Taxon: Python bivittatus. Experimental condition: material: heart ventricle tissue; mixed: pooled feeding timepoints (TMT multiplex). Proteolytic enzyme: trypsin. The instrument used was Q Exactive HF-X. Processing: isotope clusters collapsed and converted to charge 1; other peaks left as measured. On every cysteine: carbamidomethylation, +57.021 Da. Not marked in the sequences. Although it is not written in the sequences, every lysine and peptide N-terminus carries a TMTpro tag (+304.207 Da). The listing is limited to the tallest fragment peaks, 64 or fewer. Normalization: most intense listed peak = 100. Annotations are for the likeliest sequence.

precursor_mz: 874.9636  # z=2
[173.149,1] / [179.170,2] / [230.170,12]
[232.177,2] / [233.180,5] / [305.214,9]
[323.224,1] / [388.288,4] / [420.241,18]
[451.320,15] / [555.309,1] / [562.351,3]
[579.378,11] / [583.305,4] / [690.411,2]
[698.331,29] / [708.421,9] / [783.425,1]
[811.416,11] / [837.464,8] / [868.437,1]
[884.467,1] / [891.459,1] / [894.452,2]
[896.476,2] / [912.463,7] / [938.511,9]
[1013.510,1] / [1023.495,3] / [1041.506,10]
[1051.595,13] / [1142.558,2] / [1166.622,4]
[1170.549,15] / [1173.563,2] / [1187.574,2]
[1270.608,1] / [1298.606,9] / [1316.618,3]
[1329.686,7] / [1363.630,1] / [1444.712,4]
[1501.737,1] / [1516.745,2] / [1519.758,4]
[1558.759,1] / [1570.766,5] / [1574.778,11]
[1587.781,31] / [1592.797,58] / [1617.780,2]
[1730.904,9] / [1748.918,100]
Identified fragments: 451.32 [y1 +K]; 579.38 [y2 +Q]; 708.42 [y3 +E]; 837.46 [y4 +E]; 938.51 [y5 +T]; 1051.60 [y6 +L]; 1166.62 [y7 +D]; 1329.69 [y8 +Y]; 420.24 [b1 +D]; 583.31 [b2 +Y]; 698.33 [b3 +D]; 811.42 [b4 +L]; 912.46 [b5 +T]; 1041.51 [b6 +E]; 1170.55 [b7 +E]; 1298.61 [b8 +Q]; 562.35 [y2-NH3]; 690.41 [y3-H2O]; 894.45 [b5-H2O]; 1023.50 [b6-H2O]; 555.31 [a2]; 783.43 [a4]; 884.47 [a5]; 1013.51 [a6]; 1142.56 [a7]; 1270.61 [a8]; 1748.92 [parent]; 305.21 [whole tag]
Hits:
1. DYDLTEEQK, probability 99%
Mods: only the fixed ones | Molecular formula: C64[13C]14H123N13[15N]4O27 | Precursor mass error: +0.1 ppm | Backbone bonds with an ion: 8 of 8 | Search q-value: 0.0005 | Protein match: Protein archease (ZBTB8OS, A0A9F5J2D2) | Protein positions: 7-15 | Taxon: Python bivittatus | Precursor neutral mass: 1747.913 Da | Order taken from the database: none